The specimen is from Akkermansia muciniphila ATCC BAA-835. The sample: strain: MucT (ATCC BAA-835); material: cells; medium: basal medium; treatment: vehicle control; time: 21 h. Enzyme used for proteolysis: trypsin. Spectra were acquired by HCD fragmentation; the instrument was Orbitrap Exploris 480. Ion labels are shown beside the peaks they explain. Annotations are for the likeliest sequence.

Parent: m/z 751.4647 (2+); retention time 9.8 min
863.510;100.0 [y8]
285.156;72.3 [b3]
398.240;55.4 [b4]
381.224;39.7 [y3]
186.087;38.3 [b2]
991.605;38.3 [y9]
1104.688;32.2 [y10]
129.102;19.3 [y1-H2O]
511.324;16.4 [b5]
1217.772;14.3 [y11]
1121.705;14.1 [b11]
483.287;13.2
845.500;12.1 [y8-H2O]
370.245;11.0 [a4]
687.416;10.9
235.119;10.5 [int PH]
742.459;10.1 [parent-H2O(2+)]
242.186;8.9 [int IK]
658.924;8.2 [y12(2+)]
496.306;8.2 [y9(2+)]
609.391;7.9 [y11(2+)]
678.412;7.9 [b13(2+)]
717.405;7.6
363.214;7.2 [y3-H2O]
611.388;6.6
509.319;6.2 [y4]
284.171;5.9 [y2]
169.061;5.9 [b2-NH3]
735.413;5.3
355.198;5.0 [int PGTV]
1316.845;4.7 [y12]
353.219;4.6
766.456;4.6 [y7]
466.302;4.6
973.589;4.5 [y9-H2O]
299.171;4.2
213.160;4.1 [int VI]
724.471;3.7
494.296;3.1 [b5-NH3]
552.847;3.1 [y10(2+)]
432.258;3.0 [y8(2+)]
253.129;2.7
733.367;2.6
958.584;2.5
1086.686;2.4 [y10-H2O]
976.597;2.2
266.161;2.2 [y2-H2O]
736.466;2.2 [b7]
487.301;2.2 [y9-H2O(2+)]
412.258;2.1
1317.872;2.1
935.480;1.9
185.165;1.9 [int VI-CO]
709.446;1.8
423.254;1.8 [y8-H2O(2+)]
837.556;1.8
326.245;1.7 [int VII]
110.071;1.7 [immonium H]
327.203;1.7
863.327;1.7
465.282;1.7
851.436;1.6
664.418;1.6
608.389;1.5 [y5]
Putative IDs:
  GQVIIKPGTVKPHK (prob. 99%)
Chemical formula: C69H120N20O17
Calculated monoisotopic mass: 1500.9140 Da
Backbone bonds with an ion: 11 of 13
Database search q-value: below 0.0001
From protein: Elongation factor Tu (tuf, B2UQY9)
Position in protein: 290-303
Species: Akkermansia muciniphila
Neutral mass: 1500.915 Da
Order not shown by the fragments: G1-Q2, G8-T9